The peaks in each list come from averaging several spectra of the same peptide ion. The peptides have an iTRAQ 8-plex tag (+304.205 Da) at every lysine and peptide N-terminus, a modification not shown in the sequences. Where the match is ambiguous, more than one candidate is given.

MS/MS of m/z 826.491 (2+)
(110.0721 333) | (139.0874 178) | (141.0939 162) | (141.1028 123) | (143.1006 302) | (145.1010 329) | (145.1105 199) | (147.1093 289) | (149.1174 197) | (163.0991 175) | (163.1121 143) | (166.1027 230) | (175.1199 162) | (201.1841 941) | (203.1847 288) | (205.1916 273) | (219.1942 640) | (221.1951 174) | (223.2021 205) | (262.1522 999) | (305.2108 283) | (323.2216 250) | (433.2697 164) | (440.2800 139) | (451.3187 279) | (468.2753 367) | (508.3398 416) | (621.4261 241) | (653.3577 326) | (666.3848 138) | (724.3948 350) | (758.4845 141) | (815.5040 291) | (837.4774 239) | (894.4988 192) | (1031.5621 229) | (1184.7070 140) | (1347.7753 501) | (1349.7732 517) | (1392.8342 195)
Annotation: 110.0721 is immonium H | 305.2108 is intact tag | 440.2800 is a1 | 451.3187 is y1 | 468.2753 is b1 | 508.3398 is y2 | 621.4261 is y3 | 653.3577 is b3 | 724.3948 is b4 | 758.4845 is y4 | 815.5040 is y5 | 837.4774 is b5 | 894.4988 is b6 | 1031.5621 is b7 | 1184.7070 is y9
Match: YGQAIGHIGK (confidence 99%)
Intensity explained: 34%; Bond coverage: 8 of 9; Protein: Alanine--tRNA ligase (alaS, P00957)

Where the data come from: Sample from Escherichia coli. Fragmentation mode: HCD.